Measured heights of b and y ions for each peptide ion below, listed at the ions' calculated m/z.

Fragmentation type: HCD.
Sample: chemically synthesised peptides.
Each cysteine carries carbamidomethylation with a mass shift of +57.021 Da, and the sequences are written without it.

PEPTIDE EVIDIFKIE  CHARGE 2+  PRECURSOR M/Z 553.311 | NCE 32
148.060	14	y1
229.118	100	b2
261.145	9	y2
342.202	18	b3
389.239	39	y3
457.229	9	b4
536.308	43	y4
649.392	23	y5
764.419	45	y6

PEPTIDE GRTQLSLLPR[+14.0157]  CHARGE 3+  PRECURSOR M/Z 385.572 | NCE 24
143.597	4	y2^2
189.135	16	y1
200.139	4	y3^2
214.130	2	b2
222.122	6	b4^2
256.681	1	y4^2
278.664	5	b5^2
286.187	100	y2
300.197	1	y5^2
315.178	3	b3
322.180	16	b6^2
378.722	3	b7^2
399.271	81	y3
443.236	77	b4
512.355	90	y4
556.320	36	b5
599.388	86	y5
643.352	31	b6
712.472	5	y6
756.436	33	b7

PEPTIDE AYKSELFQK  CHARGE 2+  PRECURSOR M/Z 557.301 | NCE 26
147.113	15	y1
235.108	14	b2
275.171	9	y2
363.203	4	b3
422.240	11	y3
440.250	77	y7^2
450.235	5	b4
521.782	33	y8^2
535.324	9	y4
579.277	5	b5
664.366	12	y5
692.361	9	b6
751.398	100	y6
839.430	12	b7
879.493	62	y7
967.488	10	b8
1042.557	3	y8

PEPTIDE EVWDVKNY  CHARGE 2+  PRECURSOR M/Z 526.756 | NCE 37
182.081	90	y1
229.118	29	b2
296.124	43	y2
424.219	100	y3
523.287	42	y4
530.225	5	b4
638.314	38	y5
824.394	20	y6

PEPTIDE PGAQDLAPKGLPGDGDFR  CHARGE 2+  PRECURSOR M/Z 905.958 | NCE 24
322.187	100	y2
469.204	25	b5
494.236	50	y4
653.325	50	b7
763.337	50	y7
933.442	25	y9
1048.579	25	b11
1158.590	100	y11
1489.728	50	b16

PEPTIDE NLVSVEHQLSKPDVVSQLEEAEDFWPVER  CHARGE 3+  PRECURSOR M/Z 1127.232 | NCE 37
175.119	43	y1
228.134	100	b2
304.162	8	y2
327.203	42	b3
403.230	5	y3
414.235	11	b4
500.283	100	y4
642.346	6	b6
686.362	31	y5
724.381	9	b13^2
779.405	18	b7
833.430	86	y6
866.965	3	b16^2
907.463	35	b8
948.457	31	y7
1020.547	34	b9
1077.500	28	y8
1107.579	18	b10
1137.058	3	y19^2
1148.537	44	y9
1235.674	9	b11
1277.580	35	y10
1406.622	45	y11
1483.730	3	y25^2
1519.706	20	y12
1647.765	6	y13
1734.797	21	y14
1833.865	5	y15
1932.934	3	y16

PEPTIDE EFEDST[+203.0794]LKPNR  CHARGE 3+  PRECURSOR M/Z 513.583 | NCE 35
175.119	31	y1
277.118	13	b2
386.215	100	y3
514.310	77	y4
627.394	36	y5
931.521	14	y6

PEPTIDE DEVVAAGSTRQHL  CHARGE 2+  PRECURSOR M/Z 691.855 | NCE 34
132.102	7	y1
245.077	100	b2
269.161	11	y2
344.145	57	b3
435.233	6	y8^2
443.214	12	b4
470.752	10	y9^2
514.251	7	b5
520.286	9	y10^2
569.820	6	y11^2
585.288	3	b6
741.400	8	y6
798.422	49	y7
869.459	52	y8
940.496	86	y9
1039.564	31	y10
1114.549	3	b11

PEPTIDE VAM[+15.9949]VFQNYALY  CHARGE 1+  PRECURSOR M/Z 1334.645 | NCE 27
171.113	2	b2
295.165	3	y2
318.148	100	b3
417.217	70	b4
529.266	8	y4
564.285	74	b5
643.309	5	y5
692.344	65	b6
771.367	18	y6
806.387	55	b7
918.436	8	y7
969.450	89	b8
1017.504	2	y8
1040.487	68	b9
1153.571	29	b10
1164.539	1	y9

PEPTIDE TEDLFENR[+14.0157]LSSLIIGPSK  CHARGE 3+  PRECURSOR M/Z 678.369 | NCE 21
231.098	25	b2
346.124	10	b3
388.219	6	y4
459.209	9	b4
501.303	6	y5
510.243	6	b8^2
566.785	6	b9^2
606.277	3	b5
610.301	5	b10^2
614.387	5	y6
649.893	6	y12^2
653.817	2	b11^2
710.359	6	b12^2
714.414	19	y13^2
727.471	2	y7
766.901	6	b13^2
787.949	40	y14^2
814.503	6	y8
823.443	5	b14^2
844.491	13	y15^2
901.535	9	y9
902.004	100	y16^2
966.525	4	y17^2

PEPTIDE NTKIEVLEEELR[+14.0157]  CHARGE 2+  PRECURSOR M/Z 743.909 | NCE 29
189.135	7	y1
216.098	16	b2
302.219	15	y2
344.193	16	b3
431.261	5	y3
457.277	35	b4
560.304	11	y4
586.320	14	b5
636.364	54	y10^2
685.388	11	b6
686.888	12	y11^2
689.346	24	y5
798.472	5	b7
802.430	44	y6
901.499	34	y7
927.515	3	b8
1030.542	100	y8
1143.626	85	y9
1185.600	2	b10
1271.721	12	y10

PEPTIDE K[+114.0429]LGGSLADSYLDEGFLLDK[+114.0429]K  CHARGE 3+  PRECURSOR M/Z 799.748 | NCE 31
147.113	8	y1
335.698	2	b6^2
356.229	23	b2
389.251	100	y2
413.251	7	b3
428.730	11	b8^2
470.272	6	b4
472.246	18	b9^2
504.278	73	y3
553.777	6	b10^2
557.304	10	b5
610.320	4	b11^2
617.362	80	y4
646.348	4	y10^2
667.833	5	b12^2
670.388	27	b6
730.446	71	y5
732.354	3	b13^2
741.425	25	b7
760.865	6	b14^2
856.452	27	b8
877.514	34	y6
934.536	85	y7
943.484	58	b9
1021.507	4	y18^2
1063.578	33	y8
1106.548	48	b10
1178.605	83	y9
1219.632	8	b11
1291.689	30	y10
1334.659	6	b12
1454.753	4	y11
1520.723	6	b14

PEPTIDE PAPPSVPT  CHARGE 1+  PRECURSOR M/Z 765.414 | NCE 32
169.097	7	b2
217.118	8	y2
266.150	6	b3
316.187	1	y3
363.203	26	b4
450.235	4	b5
500.271	5	y5
549.303	22	b6
597.324	100	y6